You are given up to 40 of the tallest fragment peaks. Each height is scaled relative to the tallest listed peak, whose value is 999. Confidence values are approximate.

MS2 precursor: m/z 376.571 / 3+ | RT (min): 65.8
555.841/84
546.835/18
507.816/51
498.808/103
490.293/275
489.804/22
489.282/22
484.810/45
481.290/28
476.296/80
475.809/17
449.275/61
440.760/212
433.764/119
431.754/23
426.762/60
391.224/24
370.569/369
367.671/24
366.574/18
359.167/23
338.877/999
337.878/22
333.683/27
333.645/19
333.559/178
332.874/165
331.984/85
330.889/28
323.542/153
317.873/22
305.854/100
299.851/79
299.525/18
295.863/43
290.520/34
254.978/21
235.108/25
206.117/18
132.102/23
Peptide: ERRSRLVVL
Probability: 0.85
Mods: none
Chemical formula: C48H90N18O13
Intensity explained: 34%
Bonds covered: 3 of 8
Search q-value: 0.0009
Protein: Up-regulator of cell proliferation (URGCP, Q8TCY9)
Protein positions: 687-695
Taxon: Homo sapiens
Measured neutral mass: 1126.691 Da
Stretches of unproven order: R2-V7
Interpreted peaks:
- y1, 132.102
- y8(3+), 333.559
- parent-18(3+), 370.569
- b6-17(2+), 391.224
- b7-17(2+), 440.760
- b7(2+), 449.275
- b8-18(2+), 489.804
- b8-17(2+), 490.293
- b8(2+), 498.808

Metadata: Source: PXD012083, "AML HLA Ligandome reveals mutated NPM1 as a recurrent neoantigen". Biological source: Homo sapiens. The sample: material: peripheral blood mononuclear cells; clinical group: acute myeloid leukemia; extract: HLA-bound peptides (immunoprecipitation). Undigested sample; no protease applied. Tandem mass spectra were obtained by CID.